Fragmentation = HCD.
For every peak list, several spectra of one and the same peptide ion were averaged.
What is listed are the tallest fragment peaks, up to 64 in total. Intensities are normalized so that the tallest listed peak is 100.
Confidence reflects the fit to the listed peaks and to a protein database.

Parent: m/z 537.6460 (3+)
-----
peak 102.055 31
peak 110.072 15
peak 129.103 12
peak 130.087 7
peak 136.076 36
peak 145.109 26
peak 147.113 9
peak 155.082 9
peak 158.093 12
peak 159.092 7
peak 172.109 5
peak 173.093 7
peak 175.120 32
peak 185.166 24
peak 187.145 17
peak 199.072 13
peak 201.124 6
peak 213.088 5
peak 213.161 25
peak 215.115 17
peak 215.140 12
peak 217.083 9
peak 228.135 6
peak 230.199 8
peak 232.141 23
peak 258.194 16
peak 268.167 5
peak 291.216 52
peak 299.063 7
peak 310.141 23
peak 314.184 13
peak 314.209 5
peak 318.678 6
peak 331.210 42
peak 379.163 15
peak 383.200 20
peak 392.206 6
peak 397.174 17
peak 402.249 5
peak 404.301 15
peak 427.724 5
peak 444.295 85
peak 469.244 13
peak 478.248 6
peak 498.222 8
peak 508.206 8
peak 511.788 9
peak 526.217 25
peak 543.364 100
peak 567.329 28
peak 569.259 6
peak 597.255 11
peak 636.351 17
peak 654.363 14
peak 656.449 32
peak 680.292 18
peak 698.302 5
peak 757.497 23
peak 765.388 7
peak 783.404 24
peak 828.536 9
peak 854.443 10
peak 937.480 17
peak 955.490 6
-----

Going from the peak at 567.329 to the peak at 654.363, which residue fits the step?
Spacing 87.034 -> serine (S), residue mass 87.032.

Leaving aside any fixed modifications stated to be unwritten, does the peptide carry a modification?
Yes. On the peptide: an iTRAQ 4-plex tag on the N-terminus.

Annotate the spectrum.
175.120 (y1), 232.141 (y2), 331.210 (y3), 444.295 (y4), 543.364 (y5), 656.449 (y6), 757.497 (y7), 828.536 (y8), 258.194 (b1), 567.329 (b4), 654.363 (b5), 783.404 (b6), 854.443 (b7), 955.490 (b8), 158.093 (y1-NH3), 215.115 (y2-NH3), 314.184 (y3-NH3), 636.351 (b5-H2O), 765.388 (b6-H2O), 937.480 (b8-H2O), 230.199 (a1), 155.082 (int(AT-H2O)), 173.093 (int(AT)), 185.166 (int(LV-CO)), 187.145 (int(TL-CO)), 199.072 (int(SE-H2O)), 213.088 (int(PD)), 213.161 (int(LV)), 215.140 (int(TL)), 217.083 (int(SE)), 310.141 (int(PPD)), 314.209 (int(TLV)), 397.174 (int(PPDS)), 526.217 (int(PPDSE)), 597.255 (int(PPDSEA)), 102.055 (immonium E), 145.109 (whole tag)

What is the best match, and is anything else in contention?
{"[iTRAQ4plex]-IPPDSEATLVLVGR": "99%"}

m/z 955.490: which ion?
What appears at m/z 955.490 is b8, namely the first 8 residues (IPPDSEAT), charge 1+.

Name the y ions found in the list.
y1, y2, y3, y4, y5, y6, y7 and y8.

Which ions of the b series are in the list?
b1, b4, b5, b6, b7 and b8.